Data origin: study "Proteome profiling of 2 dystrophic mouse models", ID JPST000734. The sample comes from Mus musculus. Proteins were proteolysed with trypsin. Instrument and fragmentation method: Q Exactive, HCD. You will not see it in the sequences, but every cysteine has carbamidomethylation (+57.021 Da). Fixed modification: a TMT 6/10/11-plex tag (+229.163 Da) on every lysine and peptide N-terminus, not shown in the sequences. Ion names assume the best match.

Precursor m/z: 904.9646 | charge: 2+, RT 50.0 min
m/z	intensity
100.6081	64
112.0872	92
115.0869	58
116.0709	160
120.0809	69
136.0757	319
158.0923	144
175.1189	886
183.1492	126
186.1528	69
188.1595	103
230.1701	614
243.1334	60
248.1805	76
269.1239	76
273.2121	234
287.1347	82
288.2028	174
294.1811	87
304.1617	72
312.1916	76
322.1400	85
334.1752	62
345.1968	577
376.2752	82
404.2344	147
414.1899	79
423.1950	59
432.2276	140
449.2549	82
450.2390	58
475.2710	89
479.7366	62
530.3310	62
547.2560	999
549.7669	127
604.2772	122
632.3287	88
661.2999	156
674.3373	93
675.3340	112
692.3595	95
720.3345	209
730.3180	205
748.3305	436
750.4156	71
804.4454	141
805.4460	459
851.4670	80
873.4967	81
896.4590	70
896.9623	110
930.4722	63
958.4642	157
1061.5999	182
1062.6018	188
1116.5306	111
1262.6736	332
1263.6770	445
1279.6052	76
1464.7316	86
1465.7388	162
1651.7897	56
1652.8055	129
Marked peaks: 175.1189 -> y1 +R; 304.1617 -> y2 +E; 530.3310 -> y4 +LI; 750.4156 -> y6 +GY; 851.4670 -> y7 +T; 1061.5999 -> y9 +PI; 1262.6736 -> y12 +GGS; 1464.7316 -> y14 +SD; 345.1968 -> b1 +D; 432.2276 -> b2 +S; 547.2560 -> b3 +D; 604.2772 -> b4 +G; 661.2999 -> b5 +G; 748.3305 -> b6 +S; 958.4642 -> b8 +PI; 1116.5306 -> b10 +TG; 1279.6052 -> b11 +Y; 158.0923 -> y1-17; 287.1347 -> y2-17; 730.3180 -> b6-18; 404.2344 -> a2; 720.3345 -> a6; 930.4722 -> a8; 896.4590 -> p-17^2; 243.1334 -> int IE; 294.1811 -> int PIT-18; 312.1916 -> int PIT; 322.1400 -> int TGY; 334.1752 -> int GYL; 112.0872 -> immonium R-17; 136.0757 -> immonium Y; 230.1701 -> cleaved tag; 896.9623 -> p-17^2 isotope; 1062.6018 -> y9 isotope; 1263.6770 -> y12 isotope
Ranking:
- DSDGGSPITGYLIER: 99%
Elemental formula: C75[13C]4H126N19[15N]O28 | Calculated monoisotopic mass: 1807.9155 Da | Intensity explained: 70% | Cleavages seen: 12 of 14 | Taxon: Mus musculus | Cleavage: one end was not made by the enzyme